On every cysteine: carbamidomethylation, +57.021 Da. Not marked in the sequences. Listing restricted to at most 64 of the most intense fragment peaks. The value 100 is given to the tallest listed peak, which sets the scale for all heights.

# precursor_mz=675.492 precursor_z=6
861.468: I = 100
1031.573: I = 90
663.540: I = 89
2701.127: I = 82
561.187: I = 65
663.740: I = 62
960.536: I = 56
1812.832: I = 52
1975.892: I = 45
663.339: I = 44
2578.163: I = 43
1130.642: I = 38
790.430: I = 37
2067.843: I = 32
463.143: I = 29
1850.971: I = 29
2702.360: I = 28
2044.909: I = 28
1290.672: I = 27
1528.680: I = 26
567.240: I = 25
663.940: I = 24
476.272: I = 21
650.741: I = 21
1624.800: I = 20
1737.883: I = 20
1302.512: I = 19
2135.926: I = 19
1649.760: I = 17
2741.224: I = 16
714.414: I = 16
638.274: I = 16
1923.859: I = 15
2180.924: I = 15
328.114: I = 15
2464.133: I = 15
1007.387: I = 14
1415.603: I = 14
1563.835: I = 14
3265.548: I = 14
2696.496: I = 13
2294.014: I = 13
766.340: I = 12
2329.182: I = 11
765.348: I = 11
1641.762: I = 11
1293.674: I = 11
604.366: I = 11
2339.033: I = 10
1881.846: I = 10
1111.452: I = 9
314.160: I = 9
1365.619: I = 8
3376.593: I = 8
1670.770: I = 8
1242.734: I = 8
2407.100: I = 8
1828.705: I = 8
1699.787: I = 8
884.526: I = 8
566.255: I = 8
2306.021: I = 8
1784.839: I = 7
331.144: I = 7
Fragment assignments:
476.272,y_4
604.366,y_5
790.430,y_7
861.468,y_8
960.536,y_9
1031.573,y_10
1130.642,y_11
1290.672,y_12
1624.800,y_15
1737.883,y_16
1850.971,y_17
3265.548,y_27
3376.593,y_28-NH3
566.255,b_5-H2O
567.240,b_5-NH3
638.274,b_6-NH3
765.348,b_7-H2O
766.340,b_7-NH3
2067.843,b_16-NH3
2180.924,b_17-NH3
2294.014,b_18-NH3
2407.100,b_19-NH3
2464.133,b_20-NH3
2578.163,b_21-NH3
2741.224,b_22-NH3
328.114,int. PDD
331.144,int. CVA
Rank 1: QKPDDAQYYCQRAYCHILLGNYCVAVADAKKSLE (0.90)
PTMs: only the fixed ones
Intensity explained: 45%
Bond coverage: 12 of 33
Source protein: Protein SGT1 homolog (SUGT1, Q9Y2Z0)
Location: 40-73
Order not fixed by the main ion series: Q1-Q7, Y8-I17, G20-Y22, D28-A29, K31-E34

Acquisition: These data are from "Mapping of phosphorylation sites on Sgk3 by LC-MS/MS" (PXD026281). Sample: Homo sapiens. The study maps phosphorylation sites on recombinant human Sgk3 kinase purified from two expression hosts, insect Sf9 cells and human HEK 293T cells, to check stimulation loop, turn motif and hydrophobic motif phosphorylation. Each purified protein was digested with GluC and analysed by LC-MS/MS. The sample was digested using Glu-C. Spectra were acquired on Q Exactive. Multiply charged fragments may be listed at their singly charged m/z, since the data were charge-deconvoluted.